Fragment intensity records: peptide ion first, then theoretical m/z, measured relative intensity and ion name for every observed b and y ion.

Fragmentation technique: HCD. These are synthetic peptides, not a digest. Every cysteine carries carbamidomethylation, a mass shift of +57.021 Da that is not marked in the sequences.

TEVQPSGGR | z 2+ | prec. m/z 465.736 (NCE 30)
peak 175.119 / 5 = y(1)
peak 231.098 / 69 = b(2)
peak 237.127 / 4 = y(5)²⁺
peak 330.166 / 12 = b(3)
peak 473.247 / 100 = y(5)
peak 601.305 / 29 = y(6)
peak 700.374 / 37 = y(7)

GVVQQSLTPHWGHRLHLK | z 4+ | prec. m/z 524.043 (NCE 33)
peak 147.113 / 16 = y(1)
peak 157.097 / 30 = b(2)
peak 256.166 / 10 = b(3)
peak 260.197 / 6 = y(2)
peak 395.225 / 5 = y(9)³⁺
peak 397.256 / 4 = y(3)
peak 427.576 / 11 = y(10)³⁺
peak 430.764 / 3 = y(7)²⁺
peak 461.258 / 4 = y(11)³⁺
peak 527.964 / 8 = y(13)³⁺
peak 592.333 / 24 = y(9)²⁺
peak 599.315 / 2 = b(6)
peak 640.860 / 100 = y(10)²⁺
peak 666.441 / 3 = y(5)
peak 691.384 / 31 = y(11)²⁺
peak 747.926 / 14 = y(12)²⁺
peak 791.442 / 48 = y(13)²⁺
peak 803.500 / 3 = y(6)
peak 855.471 / 28 = y(14)²⁺
peak 860.521 / 14 = y(7)
peak 919.500 / 3 = y(15)²⁺
peak 1046.601 / 13 = y(8)
peak 1280.712 / 5 = y(10)

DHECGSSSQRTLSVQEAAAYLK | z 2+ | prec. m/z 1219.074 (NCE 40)
peak 147.113 / 29 = y(1)
peak 253.093 / 100 = b(2)
peak 260.197 / 28 = y(2)
peak 382.136 / 49 = b(3)
peak 423.260 / 14 = y(3)
peak 494.297 / 12 = y(4)
peak 542.166 / 10 = b(4)
peak 636.372 / 5 = y(6)
peak 679.791 / 6 = b(12)²⁺
peak 723.307 / 22 = b(13)²⁺
peak 772.842 / 8 = b(14)²⁺
peak 836.871 / 25 = b(15)²⁺
peak 901.392 / 26 = b(16)²⁺
peak 936.911 / 20 = b(17)²⁺
peak 972.429 / 11 = b(18)²⁺
peak 1007.948 / 6 = b(19)²⁺

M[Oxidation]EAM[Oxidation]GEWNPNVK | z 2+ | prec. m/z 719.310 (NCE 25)
peak 147.113 / 17 = y(1)
peak 246.181 / 7 = y(2)
peak 277.085 / 52 = b(2)
peak 348.122 / 48 = b(3)
peak 360.224 / 5 = y(3)
peak 443.725 / 1 = y(7)²⁺
peak 457.277 / 100 = y(4)
peak 495.158 / 27 = b(4)
peak 545.753 / 5 = y(9)²⁺
peak 552.179 / 4 = b(5)
peak 571.320 / 34 = y(5)
peak 581.271 / 15 = y(10)²⁺
peak 645.793 / 2 = y(11)²⁺
peak 681.222 / 18 = b(6)
peak 757.399 / 42 = y(6)
peak 867.301 / 13 = b(7)
peak 886.442 / 11 = y(7)
peak 943.463 / 64 = y(8)
peak 981.344 / 26 = b(8)
peak 1078.397 / 1 = b(9)
peak 1090.499 / 44 = y(9)
peak 1161.536 / 41 = y(10)
peak 1192.440 / 3 = b(10)
peak 1290.578 / 4 = y(11)
peak 1291.508 / 7 = b(11)

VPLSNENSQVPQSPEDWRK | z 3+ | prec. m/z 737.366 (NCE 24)
peak 147.113 / 3 = y(1)
peak 197.128 / 11 = b(2)
peak 303.214 / 2 = y(2)
peak 310.213 / 5 = b(3)
peak 397.245 / 2 = b(4)
peak 415.711 / 9 = y(6)²⁺
peak 459.227 / 8 = y(7)²⁺
peak 489.293 / 11 = y(3)
peak 511.287 / 2 = b(5)
peak 571.783 / 100 = y(9)²⁺
peak 604.320 / 2 = y(4)
peak 621.317 / 8 = y(10)²⁺
peak 640.330 / 2 = b(6)
peak 728.863 / 4 = y(12)²⁺
peak 733.363 / 2 = y(5)
peak 754.373 / 3 = b(7)
peak 785.884 / 5 = y(13)²⁺
peak 830.416 / 20 = y(6)
peak 841.405 / 3 = b(8)
peak 850.405 / 3 = y(14)²⁺
peak 907.427 / 8 = y(15)²⁺
peak 917.448 / 17 = y(7)
peak 950.943 / 23 = y(16)²⁺
peak 969.464 / 37 = b(9)
peak 1007.485 / 25 = y(17)²⁺
peak 1045.506 / 5 = y(8)
peak 1056.011 / 12 = y(18)²⁺
peak 1068.532 / 38 = b(10)
peak 1142.559 / 59 = y(9)
peak 1241.627 / 2 = y(10)
peak 1293.643 / 2 = b(12)

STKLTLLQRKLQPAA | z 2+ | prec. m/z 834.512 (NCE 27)
peak 161.092 / 4 = y(2)
peak 258.145 / 33 = y(3)
peak 317.182 / 3 = b(3)
peak 386.203 / 8 = y(4)
peak 430.266 / 10 = b(4)
peak 531.314 / 4 = b(5)
peak 627.382 / 3 = y(6)
peak 641.914 / 6 = b(11)²⁺
peak 644.398 / 3 = b(6)
peak 676.425 / 3 = y(12)²⁺
peak 705.943 / 100 = b(12)²⁺
peak 740.472 / 9 = y(13)²⁺
peak 754.470 / 7 = b(13)²⁺
peak 757.482 / 3 = b(7)
peak 783.484 / 5 = y(7)
peak 789.988 / 23 = b(14)²⁺
peak 911.542 / 9 = y(8)
peak 1024.626 / 9 = y(9)
peak 1041.641 / 2 = b(9)
peak 1137.710 / 8 = y(10)
peak 1169.736 / 4 = b(10)
peak 1238.758 / 16 = y(11)
peak 1282.821 / 16 = b(11)
peak 1351.842 / 5 = y(12)
peak 1410.879 / 24 = b(12)

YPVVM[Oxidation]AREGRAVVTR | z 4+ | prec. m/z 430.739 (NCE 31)
peak 175.119 / 10 = y(1)
peak 261.123 / 5 = b(2)
peak 276.167 / 2 = y(2)
peak 372.220 / 2 = y(10)³⁺
peak 375.235 / 4 = y(3)
peak 379.735 / 53 = y(7)²⁺
peak 421.231 / 5 = y(11)³⁺
peak 444.257 / 3 = y(8)²⁺
peak 449.240 / 2 = b(12)³⁺
peak 454.254 / 65 = y(12)³⁺
peak 487.277 / 100 = y(13)³⁺
peak 519.628 / 99 = y(14)³⁺
peak 545.341 / 9 = y(5)
peak 623.822 / 3 = b(11)²⁺
peak 673.356 / 4 = b(12)²⁺
peak 730.412 / 3 = y(13)²⁺

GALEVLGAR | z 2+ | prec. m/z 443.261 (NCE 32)
peak 129.066 / 10 = b(2)
peak 175.119 / 13 = y(1)
peak 208.634 / 1 = y(4)²⁺
peak 242.150 / 24 = b(3)
peak 246.156 / 4 = y(2)
peak 258.169 / 1 = y(5)²⁺
peak 303.178 / 43 = y(3)
peak 371.193 / 10 = b(4)
peak 379.232 / 1 = y(7)²⁺
peak 416.262 / 66 = y(4)
peak 470.261 / 3 = b(5)
peak 515.330 / 100 = y(5)
peak 644.373 / 98 = y(6)
peak 757.457 / 22 = y(7)